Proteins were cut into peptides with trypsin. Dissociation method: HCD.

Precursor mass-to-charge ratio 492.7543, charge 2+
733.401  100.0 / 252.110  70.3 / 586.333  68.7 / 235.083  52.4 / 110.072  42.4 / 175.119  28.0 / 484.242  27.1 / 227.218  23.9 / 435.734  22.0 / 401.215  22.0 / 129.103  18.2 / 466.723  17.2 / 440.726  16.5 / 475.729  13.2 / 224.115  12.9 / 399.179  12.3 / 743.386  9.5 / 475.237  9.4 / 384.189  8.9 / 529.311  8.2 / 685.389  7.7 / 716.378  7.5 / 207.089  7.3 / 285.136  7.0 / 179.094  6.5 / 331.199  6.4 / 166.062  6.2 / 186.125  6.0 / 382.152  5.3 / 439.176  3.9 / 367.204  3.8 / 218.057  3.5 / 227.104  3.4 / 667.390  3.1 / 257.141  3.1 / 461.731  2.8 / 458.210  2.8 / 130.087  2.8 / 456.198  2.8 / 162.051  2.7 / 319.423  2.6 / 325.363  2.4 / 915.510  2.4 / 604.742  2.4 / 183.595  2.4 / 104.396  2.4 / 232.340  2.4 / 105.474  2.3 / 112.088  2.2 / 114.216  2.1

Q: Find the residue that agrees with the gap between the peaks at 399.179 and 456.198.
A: Between the peaks lies a gap of 57.019, matching glycine (G), for which the residue mass is 57.021.

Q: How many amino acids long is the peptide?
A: Length: 8 residues.

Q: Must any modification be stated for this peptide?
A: No modifications to list.

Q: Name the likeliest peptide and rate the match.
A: NHFGKPER
Assignment confidence: 99%

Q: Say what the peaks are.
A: y1 +R at 175.119; y3 +PE at 401.215; y4 +K at 529.311; y5 +G at 586.333; y6 +F at 733.401; y6++ at 367.204; y7++ +H at 435.734; b2 +NH at 252.110; b3 +F at 399.179; b4 +G at 456.198; y3-NH3 at 384.189; y6-NH3 at 716.378; b2-NH3 at 235.083; b3-NH3 at 382.152; b4-NH3 at 439.176; a2 at 224.115; precursor-NH3++ at 484.242; internal-GK at 186.125; internal-PE at 227.104; internal-HF-CO at 257.141; internal-HF at 285.136; imm H at 110.072; imm R-NH3 at 112.088

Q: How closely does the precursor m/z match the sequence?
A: Calc. m/z 492.7541, error +0.3 ppm.